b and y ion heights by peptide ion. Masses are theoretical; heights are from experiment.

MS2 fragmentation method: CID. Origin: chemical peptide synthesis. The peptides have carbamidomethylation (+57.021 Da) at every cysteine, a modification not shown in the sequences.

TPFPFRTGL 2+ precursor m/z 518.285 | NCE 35
[199.1077, 6%](b2)  [346.1761, 43%](b3)  [419.2345, 100%](y7++)  [443.2289, 2%](b4)  [446.2722, 2%](y4)  [452.7374, 6%](b8++)  [467.7609, 18%](y8++)  [593.3406, 10%](y5)
[690.3933, 75%](y6)  [746.3984, 1%](b6)  [837.4617, 20%](y7)

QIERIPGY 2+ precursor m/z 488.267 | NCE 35
[182.0812, 13%](y1)  [239.1026, 1%](y2)  [242.1499, 3%](b2)  [336.1554, 100%](y3)  [369.2189, 1%](b6++)  [397.7296, 5%](b7++)  [449.2395, 4%](y4)  [605.3406, 7%](y5)
[640.3777, 19%](b5)  [734.3832, 12%](y6)  [794.4519, 11%](b7)

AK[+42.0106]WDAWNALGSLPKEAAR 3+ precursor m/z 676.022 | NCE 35
[242.1499, 16%](b2)  [336.1954, 1%](y6++)  [392.7374, 1%](y7++)  [428.2292, 8%](b3)  [464.7642, 1%](y9++)  [521.3062, 2%](y10++)  [543.2562, 2%](b4)  [614.2933, 13%](b5)
[671.3835, 1%](y6)  [706.8859, 9%](y13++)  [742.4044, 16%](y14++)  [799.9179, 23%](y15++)  [800.3726, 43%](b6)  [892.9576, 100%](y16++)  [928.5211, 3%](y9)

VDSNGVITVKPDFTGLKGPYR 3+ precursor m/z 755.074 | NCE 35
[395.7321, 2%](y7++)  [435.2350, 2%](y3)  [446.2560, 2%](y8++)  [473.1991, 3%](b5)  [492.2565, 13%](y4)  [519.7902, 7%](y9++)  [555.8113, 2%](b11++)  [572.2675, 4%](b6)
[577.3036, 1%](y10++)  [620.3515, 5%](y5)  [625.8300, 11%](y11++)  [685.3515, 4%](b7)  [689.8775, 12%](y12++)  [733.4355, 4%](y6)  [737.3828, 14%](b14++)  [739.4117, 12%](y13++)
[790.4570, 46%](y7)  [822.4356, 1%](b16++)  [846.4776, 100%](y15++)  [885.4677, 2%](b9)  [886.4831, 2%](b17++)  [891.5047, 3%](y8)  [896.0118, 14%](y16++)  [914.9938, 1%](b18++)
[924.5225, 21%](y17++)  [963.5202, 1%](b19++)  [981.5440, 8%](y18++)  [1025.0601, 19%](y19++)  [1038.5731, 3%](y9)  [1082.5735, 9%](y20++)  [1153.6000, 1%](y10)  [1225.6423, 3%](b12)
[1250.6528, 12%](y11)

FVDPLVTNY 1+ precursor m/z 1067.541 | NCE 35
[362.1711, 2%](b3)  [397.1718, 3%](y3)  [459.2238, 1%](b4)  [496.2402, 3%](y4)  [572.3079, 20%](b5)  [671.3763, 100%](b6)  [706.3770, 64%](y6)  [772.4240, 42%](b7)
[821.4039, 20%](y7)  [886.4669, 45%](b8)

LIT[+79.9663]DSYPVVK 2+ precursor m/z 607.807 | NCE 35
[227.1754, 34%](b2)  [246.1812, 10%](y2)  [303.1865, 2%](y5++)  [345.2496, 16%](y3)  [346.7025, 70%](y6++)  [404.2160, 6%](y7++)  [408.1894, 32%](b3)  [442.3024, 98%](y4)
[494.7230, 31%](y8++)  [523.2164, 27%](b4)  [551.2650, 36%](y9++)  [610.2484, 1%](b5)  [692.3978, 54%](y6)  [773.3117, 16%](b6)  [807.4247, 53%](y7)  [870.3645, 5%](b7)
[969.4329, 6%](b8)  [988.4387, 100%](y8)  [1068.5013, 17%](b9)  [1101.5228, 2%](y9)

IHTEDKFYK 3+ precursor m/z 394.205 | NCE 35
[147.1128, 4%](y1)  [229.1259, 3%](y3++)  [251.1503, 41%](b2)  [293.1734, 21%](y4++)  [310.1761, 6%](y2)  [350.6869, 100%](y5++)  [352.1979, 3%](b3)  [362.6848, 1%](b6++)
[415.2082, 1%](y6++)  [436.2191, 2%](b7++)  [457.2445, 27%](y3)  [465.7320, 68%](y7++)  [481.2405, 23%](b4)  [517.7507, 18%](b8++)  [534.2615, 84%](y8++)  [585.3395, 3%](y4)
[596.2675, 10%](b5)  [700.3665, 5%](y5)  [724.3624, 2%](b6)

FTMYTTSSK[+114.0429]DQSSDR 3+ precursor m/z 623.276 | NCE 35
[249.1234, 7%](b2)  [377.1779, 2%](y3)  [380.1638, 1%](b3)  [464.2100, 6%](y4)  [475.2203, 3%](y7++)  [518.7363, 4%](y8++)  [543.2272, 3%](b4)  [562.2523, 8%](y9++)
[581.2659, 2%](b9++)  [592.2686, 4%](y5)  [612.7762, 7%](y10++)  [638.7794, 2%](b10++)  [644.2748, 1%](b5)  [663.3000, 24%](y11++)  [702.8087, 2%](b11++)  [707.2955, 5%](y6)
[745.3225, 38%](b6)  [746.3246, 1%](b12++)  [810.3519, 100%](y13++)  [847.3541, 1%](b14++)  [860.8758, 13%](y14++)

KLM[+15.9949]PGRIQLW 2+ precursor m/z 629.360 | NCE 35
[205.0972, 7%](y1)  [242.1863, 6%](b2)  [318.1812, 7%](y2)  [350.2021, 2%](b6++)  [389.2217, 9%](b3)  [406.7442, 4%](b7++)  [435.2532, 5%](y7++)  [446.2398, 2%](y3)
[470.7735, 17%](b8++)  [486.2745, 3%](b4)  [508.7709, 13%](y8++)  [527.3155, 50%](b9++)  [543.2960, 1%](b5)  [559.3239, 1%](y4)  [565.3130, 9%](y9++)  [699.3970, 6%](b6)
[772.4464, 4%](y6)  [812.4811, 10%](b7)  [869.4992, 100%](y7)  [940.5397, 6%](b8)  [1016.5346, 26%](y8)  [1053.6238, 6%](b9)  [1129.6187, 17%](y9)

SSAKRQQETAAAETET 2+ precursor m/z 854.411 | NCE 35
[350.1558, 1%](y3)  [479.1984, 4%](y4)  [508.7596, 4%](b9++)  [530.3045, 4%](b5)  [544.2782, 4%](b10++)  [550.2355, 3%](y5)  [579.7968, 5%](b11++)  [615.3153, 9%](b12++)
[621.2726, 2%](y6)  [658.3631, 8%](b6)  [667.8127, 3%](y12++)  [679.8366, 34%](b13++)  [692.3098, 2%](y7)  [730.3604, 33%](b14++)  [731.8602, 2%](y13++)  [767.3788, 4%](y14++)
[786.4217, 55%](b7)  [793.3574, 3%](y8)  [794.8817, 100%](b15++)  [810.8948, 2%](y15++)  [915.4643, 23%](b8)  [922.4000, 1%](y9)  [1016.5120, 13%](b9)  [1087.5491, 25%](b10)
[1158.5862, 37%](b11)  [1178.5172, 2%](y11)  [1229.6233, 23%](b12)  [1334.6183, 4%](y12)  [1358.6659, 8%](b13)  [1459.7135, 2%](b14)

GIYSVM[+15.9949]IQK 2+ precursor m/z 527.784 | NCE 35
[171.1128, 5%](b2)  [268.1490, 3%](y4++)  [275.1714, 4%](y2)  [334.1761, 10%](b3)  [388.2554, 8%](y3)  [421.2082, 8%](b4)  [442.7310, 100%](y7++)  [499.2730, 4%](y8++)
[520.2766, 5%](b5)  [535.2908, 16%](y4)  [634.3593, 16%](y5)  [667.3120, 6%](b6)  [721.3913, 33%](y6)  [780.3961, 6%](b7)  [884.4546, 32%](y7)  [908.4546, 18%](b8)

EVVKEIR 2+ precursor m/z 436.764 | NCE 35
[175.1190, 8%](y1)  [229.1183, 10%](b2)  [273.1739, 6%](y4++)  [288.2030, 100%](y2)  [322.7081, 30%](y5++)  [328.1867, 3%](b3)  [372.2423, 16%](y6++)  [417.2456, 29%](y3)
[456.2816, 8%](b4)  [545.3406, 30%](y4)  [585.3243, 35%](b5)  [644.4090, 30%](y5)  [698.4083, 3%](b6)  [743.4774, 1%](y6)

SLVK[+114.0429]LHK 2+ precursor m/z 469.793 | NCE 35
[147.1128, 14%](y1)  [201.1234, 53%](b2)  [271.6685, 2%](b4++)  [284.1717, 18%](y2)  [300.1918, 10%](b3)  [320.2005, 4%](y4++)  [328.2105, 2%](b5++)  [369.7347, 97%](y5++)
[397.2558, 34%](y3)  [426.2767, 19%](y6++)  [542.3297, 11%](b4)  [639.3937, 95%](y4)  [655.4138, 17%](b5)  [738.4621, 100%](y5)  [792.4727, 58%](b6)